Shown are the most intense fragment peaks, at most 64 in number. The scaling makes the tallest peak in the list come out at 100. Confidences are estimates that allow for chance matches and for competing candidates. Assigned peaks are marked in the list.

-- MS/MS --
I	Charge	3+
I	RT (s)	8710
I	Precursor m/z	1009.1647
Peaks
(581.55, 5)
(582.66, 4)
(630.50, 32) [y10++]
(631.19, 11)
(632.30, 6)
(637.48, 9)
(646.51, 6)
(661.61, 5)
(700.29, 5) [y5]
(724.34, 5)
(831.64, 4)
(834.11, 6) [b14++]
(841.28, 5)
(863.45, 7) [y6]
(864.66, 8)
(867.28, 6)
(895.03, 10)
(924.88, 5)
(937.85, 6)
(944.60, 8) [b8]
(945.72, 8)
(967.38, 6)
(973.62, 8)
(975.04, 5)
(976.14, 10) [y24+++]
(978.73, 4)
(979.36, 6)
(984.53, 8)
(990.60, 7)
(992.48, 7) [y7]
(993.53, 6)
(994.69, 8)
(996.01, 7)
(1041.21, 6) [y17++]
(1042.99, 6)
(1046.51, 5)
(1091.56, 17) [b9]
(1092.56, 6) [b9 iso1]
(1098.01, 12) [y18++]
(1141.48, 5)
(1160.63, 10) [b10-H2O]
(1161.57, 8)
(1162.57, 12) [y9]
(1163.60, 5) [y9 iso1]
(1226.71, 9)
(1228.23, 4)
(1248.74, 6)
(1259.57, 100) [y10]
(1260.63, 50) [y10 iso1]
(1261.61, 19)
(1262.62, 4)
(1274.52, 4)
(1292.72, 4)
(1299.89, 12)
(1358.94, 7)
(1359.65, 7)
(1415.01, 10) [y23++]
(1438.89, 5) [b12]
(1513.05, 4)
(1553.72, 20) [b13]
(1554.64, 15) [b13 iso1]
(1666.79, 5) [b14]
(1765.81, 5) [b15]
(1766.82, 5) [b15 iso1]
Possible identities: {"VPFTEEQLFSIFDIVPGLEYC(cam)EVHR with an M+1 precursor": "highly likely"}
PTMs: carbamidomethylation on C21
Calculated monoisotopic mass: 3023.4739 Da
Explained intensity: 57%
Protein: RNA-binding protein 45 (Rbm45, Q8CFD1)
Protein positions: 256-280
Neutral mass: 3024.472 Da (M+1 peak)
Order not fixed by the main ion series: F3-Q7, S10-F12, G17-L18, C21-R25

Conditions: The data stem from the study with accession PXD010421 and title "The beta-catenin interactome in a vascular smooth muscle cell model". Sample origin: Rattus norvegicus. Recorded for this sample: strain: A10 (ATCC CRL-1476); material: aortic vascular smooth muscle cells; medium: high glucose DMEM with 10% fetal bovine serum; treatment: rabbit serum control pull-down; extract: immunoprecipitate eluate. Protease for the digest: trypsin. How were the spectra acquired? On LTQ Orbitrap Elite, using CID. The fragment scans are low resolution (about ±0.5 m/z).